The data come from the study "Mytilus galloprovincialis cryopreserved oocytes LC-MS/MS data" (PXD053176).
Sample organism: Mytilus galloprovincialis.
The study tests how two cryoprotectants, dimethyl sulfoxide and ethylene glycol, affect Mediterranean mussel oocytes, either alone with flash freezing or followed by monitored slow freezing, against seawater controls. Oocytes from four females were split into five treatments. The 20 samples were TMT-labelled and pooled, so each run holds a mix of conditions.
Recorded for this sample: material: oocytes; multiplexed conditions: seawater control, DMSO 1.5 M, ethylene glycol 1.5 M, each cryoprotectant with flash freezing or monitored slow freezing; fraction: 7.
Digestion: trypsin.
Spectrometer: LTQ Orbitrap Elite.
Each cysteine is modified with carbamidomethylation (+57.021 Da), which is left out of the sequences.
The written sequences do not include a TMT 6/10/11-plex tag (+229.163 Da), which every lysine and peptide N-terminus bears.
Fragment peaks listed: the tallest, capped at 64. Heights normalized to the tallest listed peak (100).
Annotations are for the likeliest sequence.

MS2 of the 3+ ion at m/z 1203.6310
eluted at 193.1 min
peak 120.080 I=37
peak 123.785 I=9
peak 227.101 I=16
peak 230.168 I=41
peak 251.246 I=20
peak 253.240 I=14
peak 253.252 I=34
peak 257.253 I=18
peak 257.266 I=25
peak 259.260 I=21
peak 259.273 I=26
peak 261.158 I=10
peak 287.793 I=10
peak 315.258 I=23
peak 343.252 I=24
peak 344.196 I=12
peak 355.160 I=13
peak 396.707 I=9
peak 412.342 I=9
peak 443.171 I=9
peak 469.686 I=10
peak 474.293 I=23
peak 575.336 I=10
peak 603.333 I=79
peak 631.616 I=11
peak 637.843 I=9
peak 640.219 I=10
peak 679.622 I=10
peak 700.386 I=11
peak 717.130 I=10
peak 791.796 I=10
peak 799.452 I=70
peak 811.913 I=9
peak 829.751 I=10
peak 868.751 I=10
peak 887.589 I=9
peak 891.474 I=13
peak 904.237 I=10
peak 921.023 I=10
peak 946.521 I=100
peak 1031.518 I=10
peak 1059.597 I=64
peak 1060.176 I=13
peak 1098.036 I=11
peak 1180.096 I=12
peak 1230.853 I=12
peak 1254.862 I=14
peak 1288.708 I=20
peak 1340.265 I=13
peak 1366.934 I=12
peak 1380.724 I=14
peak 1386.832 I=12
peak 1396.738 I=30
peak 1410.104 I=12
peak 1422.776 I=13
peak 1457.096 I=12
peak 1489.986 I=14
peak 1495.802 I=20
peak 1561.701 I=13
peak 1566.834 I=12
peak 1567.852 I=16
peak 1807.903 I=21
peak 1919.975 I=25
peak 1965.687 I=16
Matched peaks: 1396.738 is y10 | 1495.802 is y11 +V | 1566.834 is y12 +A | 343.252 is b1 +I | 474.293 is b2 +M | 603.333 is b3 +E | 700.386 is b4 +P | 799.452 is b5 +V | 946.521 is b6 +F | 1059.597 is b7 +L | 315.258 is a1 | 575.336 is a3 | 227.101 is internal-EP | 261.158 is internal-FL | 344.196 is internal-PVF | 355.160 is internal-PEQ | 120.080 is Imm-F | 230.168 is cleaved tag
Possible sequences:
- IMEPVFLVEIQCPEQAVGGIYSCLNKR - highly likely, 90%
Molecular formula: C155[13C]8H264N38[15N]2O45S3
Precursor error: -7.2 ppm
Cleavages seen: 10 of 26
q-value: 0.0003
Protein: Elongation factor 2 (MGAL_10B026869, A0A8B6EYD8)
Organism: Mytilus galloprovincialis
Observed mass: 3607.871 Da
Residues the ladder does not order: V8-Q15, G18-R27